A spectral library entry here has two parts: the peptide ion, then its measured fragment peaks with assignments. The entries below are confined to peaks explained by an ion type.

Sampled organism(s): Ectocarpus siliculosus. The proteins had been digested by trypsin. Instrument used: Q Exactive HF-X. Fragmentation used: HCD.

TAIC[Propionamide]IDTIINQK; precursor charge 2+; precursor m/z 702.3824
[173.092,1000] = b2
[129.102,739] = y1-18
[831.457,736] = y7
[1118.589,683] = y9
[944.542,596] = y8
[389.215,566] = y3
[145.097,437] = a2
[502.299,379] = y4
[286.176,248] = b3
[147.113,234] = y1
[716.431,230] = y6
[460.223,174] = b4
[101.071,165] = immonium Q
[130.086,159] = y1-17
[516.253,141] = internal IC[Propionamide]ID
[372.187,137] = y3-17
[275.171,136] = y2
Estimated confidence: fairly confident, 90%